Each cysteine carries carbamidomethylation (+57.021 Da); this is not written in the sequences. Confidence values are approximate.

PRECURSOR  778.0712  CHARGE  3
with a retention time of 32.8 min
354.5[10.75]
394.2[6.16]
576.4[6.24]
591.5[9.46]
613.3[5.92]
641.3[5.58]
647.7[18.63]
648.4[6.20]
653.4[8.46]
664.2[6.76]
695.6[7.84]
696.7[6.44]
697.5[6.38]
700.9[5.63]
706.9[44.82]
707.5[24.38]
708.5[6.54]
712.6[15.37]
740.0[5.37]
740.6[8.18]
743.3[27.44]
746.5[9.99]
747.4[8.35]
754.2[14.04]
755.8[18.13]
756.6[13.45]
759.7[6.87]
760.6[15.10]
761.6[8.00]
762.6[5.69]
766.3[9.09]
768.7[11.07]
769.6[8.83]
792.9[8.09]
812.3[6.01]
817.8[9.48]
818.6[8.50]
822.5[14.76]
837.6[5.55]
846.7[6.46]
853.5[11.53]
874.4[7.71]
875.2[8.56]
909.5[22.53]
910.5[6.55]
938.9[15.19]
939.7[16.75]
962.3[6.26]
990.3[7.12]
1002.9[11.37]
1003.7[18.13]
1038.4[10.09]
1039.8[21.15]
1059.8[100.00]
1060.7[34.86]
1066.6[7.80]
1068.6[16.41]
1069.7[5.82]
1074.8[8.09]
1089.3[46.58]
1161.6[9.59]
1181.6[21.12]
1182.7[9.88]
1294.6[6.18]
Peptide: LAVDEIVDGGVILESDPQQVVH, probability 90%
Calculated monoisotopic mass: 2331.1958 Da
Matched intensity: 34%
Cleavages seen: 12 of 21
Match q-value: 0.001
Protein match: Coatomer subunit zeta-1 (COPZ1, P61923)
Protein positions: 123-144
Taxon: Homo sapiens
Termini: one end was not made by the enzyme
Stretches of unproven order: L1-A2, V3-I6, D8-V11, P17-Q19
Identified fragments:
354.5 y3 or y6^2
576.4 y10^2
591.5 b12^2
641.3 b6
707.5 y6
708.5 y6 isotope
712.6 b14^2
740.6 b7
822.5 y7
846.7 y16^2
909.5 y8
910.5 y8 isotope
990.3 b19^2
1038.4 y9
1039.8 b20^2
1068.6 b11
1069.7 b11 isotope
1074.8 y20^2
1089.3 b21^2
1181.6 b12
1182.7 b12 isotope
1294.6 b13

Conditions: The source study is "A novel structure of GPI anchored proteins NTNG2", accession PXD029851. Sample species: Homo sapiens. Sample conditions: strain: Expi293F; material: purified protein from PI-PLC-released cell supernatant; genotype: transient expression of HA-NTNG2; extract: HA affinity purification, in-gel chymotrypsin digest. The digestion used chymotrypsin. Instrument for these spectra: LTQ Orbitrap Velos. The fragment scans are low resolution (about ±0.5 m/z).